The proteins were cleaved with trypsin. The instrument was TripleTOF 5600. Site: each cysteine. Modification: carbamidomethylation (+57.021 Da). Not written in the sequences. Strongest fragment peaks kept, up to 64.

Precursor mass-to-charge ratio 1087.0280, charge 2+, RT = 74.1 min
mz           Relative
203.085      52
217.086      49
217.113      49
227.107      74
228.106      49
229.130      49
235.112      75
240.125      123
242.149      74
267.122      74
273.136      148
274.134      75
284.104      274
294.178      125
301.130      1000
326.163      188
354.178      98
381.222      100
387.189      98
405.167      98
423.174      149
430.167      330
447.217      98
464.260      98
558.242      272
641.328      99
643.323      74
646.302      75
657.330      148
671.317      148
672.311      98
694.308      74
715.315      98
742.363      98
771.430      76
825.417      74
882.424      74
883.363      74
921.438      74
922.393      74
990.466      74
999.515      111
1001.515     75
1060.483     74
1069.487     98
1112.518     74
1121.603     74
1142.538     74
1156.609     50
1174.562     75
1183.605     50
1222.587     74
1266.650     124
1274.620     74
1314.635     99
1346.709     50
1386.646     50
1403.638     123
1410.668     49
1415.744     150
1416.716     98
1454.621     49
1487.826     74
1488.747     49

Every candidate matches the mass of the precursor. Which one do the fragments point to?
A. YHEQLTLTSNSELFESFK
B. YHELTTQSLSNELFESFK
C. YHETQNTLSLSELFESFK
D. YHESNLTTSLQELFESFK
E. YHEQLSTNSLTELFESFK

E, peptide YHEQLSTNSLTELFESFK. How many b and y ions match? 8 for A, 6 for B, 6 for C, 6 for D and 10 for E.

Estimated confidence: 99%
Ions assigned: 273.136 is a2 | 294.178 is y2 | 301.130 is b2 | 430.167 is b3 | 558.242 is b4 | 643.323 is a5 | 657.330 is y5 | 671.317 is b5 | 882.424 is y7-NH3 | 1060.483 is b9 | 1183.605 is y10-NH3 | 1274.620 is b11 | 1314.635 is y11 | 1403.638 is b12